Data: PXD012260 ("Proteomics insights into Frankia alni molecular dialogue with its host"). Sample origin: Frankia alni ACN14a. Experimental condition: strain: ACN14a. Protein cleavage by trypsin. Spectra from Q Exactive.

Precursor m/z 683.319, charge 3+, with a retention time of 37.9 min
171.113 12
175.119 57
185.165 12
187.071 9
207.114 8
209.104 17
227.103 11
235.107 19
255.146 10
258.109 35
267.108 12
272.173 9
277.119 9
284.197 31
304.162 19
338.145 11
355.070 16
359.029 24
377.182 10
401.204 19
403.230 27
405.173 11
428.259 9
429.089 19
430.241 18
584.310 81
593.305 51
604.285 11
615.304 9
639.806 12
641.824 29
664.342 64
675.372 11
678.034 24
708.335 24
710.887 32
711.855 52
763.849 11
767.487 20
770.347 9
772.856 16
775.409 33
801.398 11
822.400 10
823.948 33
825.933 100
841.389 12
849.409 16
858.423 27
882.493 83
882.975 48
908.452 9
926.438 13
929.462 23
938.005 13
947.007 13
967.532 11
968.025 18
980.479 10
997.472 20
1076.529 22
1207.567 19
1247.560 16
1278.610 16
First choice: AGEFVEHAMFAGHAYGTPR (high, 99%)
Bond coverage: 15 of 18; Source protein: Guanylate kinase (gmk, Q0RF84); Protein positions: 63-81; Measured neutral mass: 2046.935 Da; Residues whose order the peaks leave open: A1-E3, G16-T17
Peak labels: 175.119 [y1] | 207.114 [y4-NH3 2+] | 255.146 [y2-NH3] | 258.109 [b3] | 272.173 [y2] | 338.145 [internal EHA] | 377.182 [a4] | 401.204 [y7 2+] | 405.173 [b4] | 430.241 [y4] | 593.305 [y5] | 604.285 [y11 2+] | 639.806 [y12 2+] | 664.342 [y6] | 708.335 [y13 2+] | 763.849 [y14-H2O 2+] | 770.347 [b7] | 772.856 [y14 2+] | 801.398 [y7] | 822.400 [y15 2+] | 841.389 [b8] | 858.423 [y8] | 929.462 [y9] | 1076.529 [y10] | 1207.567 [y11] | 1247.560 [b12] | 1278.610 [y12]